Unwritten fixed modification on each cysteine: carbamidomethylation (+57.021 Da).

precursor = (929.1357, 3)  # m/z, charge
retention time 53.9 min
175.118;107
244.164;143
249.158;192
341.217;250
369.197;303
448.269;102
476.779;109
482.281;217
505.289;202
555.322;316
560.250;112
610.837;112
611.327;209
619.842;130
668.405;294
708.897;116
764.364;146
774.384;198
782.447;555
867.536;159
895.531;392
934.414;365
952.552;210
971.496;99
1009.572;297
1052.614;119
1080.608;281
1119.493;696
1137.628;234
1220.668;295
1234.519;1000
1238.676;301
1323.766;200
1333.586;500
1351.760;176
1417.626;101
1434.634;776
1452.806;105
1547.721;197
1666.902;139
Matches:
  RELGVINIGGAGTITVDGQCYEIGHR, 99%
PTMs: only the fixed ones; Elemental formula: C118H193N37O39S; Explained intensity: 92%; Bonds covered: 19 of 25; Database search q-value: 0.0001; Precursor neutral mass: 2784.385 Da; Residues whose order the peaks leave open: R1-V5, G18-Q19, G24-H25
Fragment assignments: y1 175.118; int(INI) 341.217; y3 369.197; b8 2+ 448.269; b9 2+ 476.779; y4 482.281; b10 2+ 505.289; b5 555.322; y9 2+ 560.250; b13-H2O 2+ 610.837; y5 611.327; b13 2+ 619.842; b6 668.405; y6 774.384; b7 782.447; a8 867.536; b8 895.531; y7 934.414; b9 952.552; b10 1009.572; a11 1052.614; b11 1080.608; y9 1119.493; b12 1137.628; b13-H2O 1220.668; y10 1234.519; b13 1238.676; a14 1323.766; y11 1333.586; b14 1351.760; y12 1434.634; b15 1452.806; y13 1547.721; b17 1666.902

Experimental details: The protease used was trypsin. Spectra from Orbitrap Fusion Lumos, fragmentation method HCD.